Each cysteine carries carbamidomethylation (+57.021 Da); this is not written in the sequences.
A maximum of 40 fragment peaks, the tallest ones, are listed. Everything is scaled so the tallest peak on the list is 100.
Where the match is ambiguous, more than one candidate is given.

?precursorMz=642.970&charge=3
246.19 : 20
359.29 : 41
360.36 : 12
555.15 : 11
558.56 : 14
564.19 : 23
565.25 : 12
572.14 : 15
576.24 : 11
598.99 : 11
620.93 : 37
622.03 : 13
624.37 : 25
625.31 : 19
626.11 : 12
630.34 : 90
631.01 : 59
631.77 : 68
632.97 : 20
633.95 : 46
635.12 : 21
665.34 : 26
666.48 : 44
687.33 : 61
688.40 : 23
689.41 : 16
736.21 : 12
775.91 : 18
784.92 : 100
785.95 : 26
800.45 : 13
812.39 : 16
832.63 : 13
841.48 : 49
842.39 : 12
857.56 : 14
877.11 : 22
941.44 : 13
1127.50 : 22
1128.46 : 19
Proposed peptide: ASM[Oxidation]DMIFEEGLDNVIAR
Assignment confidence: 60%
Competing matches: ASMDM[Oxidation]IFEEGLDNVIAR [40%]
The doubt is over which residue is modified.
Protein match: alanine--glyoxylate transaminase (KP509_09G093100, A0A8T2U6I7) | Taxon: Ceratopteris richardii | Observed mass: 1925.888 Da
Annotated peaks under the best match: 246.19 y2, 359.29 y3, 687.33 y6, 800.45 y7, 857.56 y8, 558.56 y10++, 631.77 y11++, 665.34 b6, 812.39 b7, 941.44 b8, 1127.50 b10, 564.19 b10++, 620.93 b11++, 784.92 b14++, 841.48 b15++, 877.11 b16++, 775.91 b14-H2O++, 832.63 b15-H2O++, 360.36 y3 isotope, 1128.46 b10 isotope

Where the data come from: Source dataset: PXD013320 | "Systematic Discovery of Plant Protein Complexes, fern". Species: Ceratopteris richardii. Conditions of this sample: run type: fraction series; material: frond extract; extract: native extract, size exclusion chromatography. Proteolysis: trypsin. What were the spectra measured on? Orbitrap Fusion. The fragment scans are low resolution (about ±0.5 m/z).